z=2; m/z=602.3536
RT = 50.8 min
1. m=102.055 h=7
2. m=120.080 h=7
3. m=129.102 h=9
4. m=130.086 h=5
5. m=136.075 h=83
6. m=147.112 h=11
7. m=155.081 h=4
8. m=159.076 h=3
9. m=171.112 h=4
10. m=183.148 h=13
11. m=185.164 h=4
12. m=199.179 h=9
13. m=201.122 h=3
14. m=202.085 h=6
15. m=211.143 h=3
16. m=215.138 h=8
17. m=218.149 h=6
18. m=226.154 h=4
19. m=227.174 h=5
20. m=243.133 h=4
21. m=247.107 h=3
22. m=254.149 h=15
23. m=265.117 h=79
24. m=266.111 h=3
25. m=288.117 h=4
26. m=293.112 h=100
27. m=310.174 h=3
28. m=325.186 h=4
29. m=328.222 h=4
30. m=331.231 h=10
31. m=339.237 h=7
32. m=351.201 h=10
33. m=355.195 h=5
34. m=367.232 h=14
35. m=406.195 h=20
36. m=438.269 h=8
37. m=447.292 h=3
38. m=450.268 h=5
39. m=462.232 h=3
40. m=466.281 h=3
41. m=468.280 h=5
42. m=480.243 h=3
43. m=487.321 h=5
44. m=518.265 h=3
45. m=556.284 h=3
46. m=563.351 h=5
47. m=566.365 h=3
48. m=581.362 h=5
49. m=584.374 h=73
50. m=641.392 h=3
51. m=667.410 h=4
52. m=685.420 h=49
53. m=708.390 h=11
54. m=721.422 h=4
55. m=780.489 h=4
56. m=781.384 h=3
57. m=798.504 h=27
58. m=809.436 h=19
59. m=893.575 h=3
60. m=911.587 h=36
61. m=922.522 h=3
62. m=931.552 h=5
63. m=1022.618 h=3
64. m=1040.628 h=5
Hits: {"YELLTPGVIAK": "99%"}
Mods: none | Molecular formula: C57H94N12O16 | Precursor error: +1.3 ppm | Explained intensity: 79% | Cleavages seen: 9 of 10 | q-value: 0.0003 | Precursor neutral mass: 1202.693 Da
Peaks accounted for: 102.06 [imm(E)], 129.10 [y1-H2O], 130.09 [y1-NH3], 136.08 [imm(Y)], 147.11 [y1], 155.08 [internal PG], 199.18 [internal LL-CO], 201.12 [y2-NH3], 215.14 [internal LT], 218.15 [y2], 227.17 [internal LL], 243.13 [internal EL], 254.15 [internal PGV], 265.12 [a2], 293.11 [b2], 328.22 [internal LLT], 331.23 [y3], 355.20 [internal TPGV], 367.23 [internal PGVI], 406.20 [b3], 438.27 [internal PGVIA], 447.29 [y9-H2O^2], 487.32 [y5], 584.37 [y6], 667.41 [y7-H2O], 685.42 [y7], 780.49 [y8-H2O], 798.50 [y8], 893.58 [y9-H2O], 911.59 [y9], 1022.62 [y10-H2O], 1040.63 [y10]

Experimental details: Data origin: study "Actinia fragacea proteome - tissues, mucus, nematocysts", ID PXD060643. Taxonomy: Actinia fragacea. enzyme=trypsin. The mass spectrometer used for acquisition was Q Exactive HF.